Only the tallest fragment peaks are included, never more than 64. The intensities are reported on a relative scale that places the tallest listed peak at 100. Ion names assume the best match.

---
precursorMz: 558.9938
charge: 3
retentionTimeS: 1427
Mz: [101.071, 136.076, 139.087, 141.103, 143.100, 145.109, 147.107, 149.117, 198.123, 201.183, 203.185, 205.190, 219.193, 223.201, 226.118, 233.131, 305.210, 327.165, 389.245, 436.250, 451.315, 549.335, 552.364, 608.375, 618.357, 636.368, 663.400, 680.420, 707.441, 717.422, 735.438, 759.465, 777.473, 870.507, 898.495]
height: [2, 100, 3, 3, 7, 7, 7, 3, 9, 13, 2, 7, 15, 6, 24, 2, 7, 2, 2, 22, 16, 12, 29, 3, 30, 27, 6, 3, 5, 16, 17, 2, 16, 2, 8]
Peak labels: immonium Q at 101.071, immonium Y at 136.076, int(PQ-28) at 198.123, int(PQ) at 226.118, whole tag at 305.210, int(PQT) at 327.165, y4^2+ at 389.245, b1 at 436.250, y1 at 451.315, b2 at 549.335, y2 at 552.364, a3 at 608.375, b3-18 at 618.357, b3 at 636.368, y3-17 at 663.400, y3 at 680.420, a4 at 707.441, b4-18 at 717.422, b4 at 735.438, y4-18 at 759.465, y4 at 777.473, a5 at 870.507, b5 at 898.495
Best hit: [iTRAQ8plex]-MLSVYPQTK[iTRAQ8plex]
Certainty: very high
Alternatives: none
Calculated monoisotopic mass: 1673.9636 Da; Protein match: Hemoglobin, alpha embryonic 5 (A0A3Q1EWQ7); Protein positions: 33-41; Observed mass: 1673.960 Da

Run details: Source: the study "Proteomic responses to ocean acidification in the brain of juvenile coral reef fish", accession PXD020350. Organism of origin: Acanthochromis polyacanthus. Conditions of this sample: material: whole brain; time: juvenile, 5 weeks old; extract: protein, tryptic peptides, SCX fractionated; mixed channels: control and elevated CO2 (short-term, long-term, inter-generational) for sensitive and tolerant parental phenotypes. Peptides were produced with trypsin as the protease. Data acquired on Q Exactive HF.